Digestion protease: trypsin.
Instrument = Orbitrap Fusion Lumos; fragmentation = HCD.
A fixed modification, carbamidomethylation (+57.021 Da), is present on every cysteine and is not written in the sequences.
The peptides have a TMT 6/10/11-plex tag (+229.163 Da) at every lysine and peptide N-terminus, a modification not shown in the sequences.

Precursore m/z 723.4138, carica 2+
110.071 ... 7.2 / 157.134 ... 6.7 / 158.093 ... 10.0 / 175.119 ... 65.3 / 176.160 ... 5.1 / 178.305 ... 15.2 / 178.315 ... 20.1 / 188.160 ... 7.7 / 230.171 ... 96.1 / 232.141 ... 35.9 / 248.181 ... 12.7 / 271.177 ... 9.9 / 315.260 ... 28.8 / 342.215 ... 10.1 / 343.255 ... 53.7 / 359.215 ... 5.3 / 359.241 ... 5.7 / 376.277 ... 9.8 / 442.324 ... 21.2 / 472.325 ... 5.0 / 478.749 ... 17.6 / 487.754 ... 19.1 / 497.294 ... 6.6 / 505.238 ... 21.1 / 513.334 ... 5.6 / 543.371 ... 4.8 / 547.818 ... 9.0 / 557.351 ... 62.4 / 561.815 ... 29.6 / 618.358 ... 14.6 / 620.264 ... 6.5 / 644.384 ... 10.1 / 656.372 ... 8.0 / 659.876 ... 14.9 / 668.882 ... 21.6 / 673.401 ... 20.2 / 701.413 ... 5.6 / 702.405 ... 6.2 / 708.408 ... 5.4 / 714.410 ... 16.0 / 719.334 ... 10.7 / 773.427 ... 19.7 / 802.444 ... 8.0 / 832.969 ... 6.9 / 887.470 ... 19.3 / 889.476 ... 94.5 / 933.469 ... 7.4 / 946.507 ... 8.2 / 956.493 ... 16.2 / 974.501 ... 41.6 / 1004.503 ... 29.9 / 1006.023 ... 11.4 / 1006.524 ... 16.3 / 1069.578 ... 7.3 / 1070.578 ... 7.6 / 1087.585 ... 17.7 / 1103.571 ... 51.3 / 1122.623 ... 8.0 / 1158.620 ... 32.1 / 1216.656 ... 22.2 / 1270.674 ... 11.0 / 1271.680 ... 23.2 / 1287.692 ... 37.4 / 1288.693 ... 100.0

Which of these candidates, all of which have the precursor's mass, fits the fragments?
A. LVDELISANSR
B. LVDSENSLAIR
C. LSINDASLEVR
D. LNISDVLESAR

Choice B, LVDSENSLAIR.

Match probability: 99%
Fragment ions: 230.171 [cleaved tag]; 889.476 [y8]; 175.119 [y1]; 557.351 [b3]; 343.255 [b1]; 1103.571 [y10]; 974.501 [b7]; 1158.620 [b9]; 1004.503 [y9]; 315.260 [a1]; 442.324 [b2]; 673.401 [y6]; 773.427 [b5]; 887.470 [b6]; 1087.585 [b8]; 956.493 [b7-H2O]; 714.410 [p-H2O++]; 342.215 [y3-NH3]; 644.384 [b4]; 158.093 [y1-NH3]; 271.177 [y2-NH3]; 946.507 [a7]; 802.444 [y7]; 656.372 [y6-NH3]; 1070.578 [b8-H2O iso1]; 1069.578 [b8-H2O]; 359.241 [y3]; 472.325 [y4]